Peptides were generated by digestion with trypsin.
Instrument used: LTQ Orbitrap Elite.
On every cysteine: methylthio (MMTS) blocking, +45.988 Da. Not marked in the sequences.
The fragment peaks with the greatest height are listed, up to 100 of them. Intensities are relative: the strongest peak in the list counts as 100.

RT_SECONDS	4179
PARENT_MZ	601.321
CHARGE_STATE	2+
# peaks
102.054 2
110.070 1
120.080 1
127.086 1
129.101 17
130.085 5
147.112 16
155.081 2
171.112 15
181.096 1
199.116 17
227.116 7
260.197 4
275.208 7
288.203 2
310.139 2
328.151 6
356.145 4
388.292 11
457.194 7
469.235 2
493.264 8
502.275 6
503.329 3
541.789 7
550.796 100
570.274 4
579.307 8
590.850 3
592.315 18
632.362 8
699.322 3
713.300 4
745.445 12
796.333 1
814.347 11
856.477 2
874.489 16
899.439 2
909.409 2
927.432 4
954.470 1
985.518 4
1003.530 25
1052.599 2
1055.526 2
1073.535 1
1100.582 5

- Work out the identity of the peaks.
  102.054 E immonium; 129.101 y1-H2O; 130.085 y1-NH3; 147.112 y1; 171.112 a2; 181.096 b2-H2O; 275.208 y2; 310.139 b3-H2O; 328.151 b3; 356.145 PEE internal; 388.292 y3; 457.194 b4; 493.264 y8-H2O²⁺; 541.789 y9-H2O²⁺; 550.796 y9²⁺; 570.274 b5; 592.315 parent-H2O²⁺; 632.362 y5; 699.322 b6; 713.300 PEELED internal; 745.445 y6; 796.333 b7-H2O; 814.347 b7; 856.477 y7-H2O; 874.489 y7; 899.439 a8; 927.432 b8; 985.518 y8-H2O; 1003.530 y8; 1055.526 b9; 1100.582 y9

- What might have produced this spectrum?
  TPEELEDLKK (99%)

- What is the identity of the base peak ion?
  You are looking at y9²⁺ at m/z 550.796, which corresponds to the last 9 residues (PEELEDLKK), charge 2+.

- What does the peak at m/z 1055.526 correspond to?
  At m/z 1055.526: b9, corresponding to the first 9 residues (TPEELEDLK), charge 1+.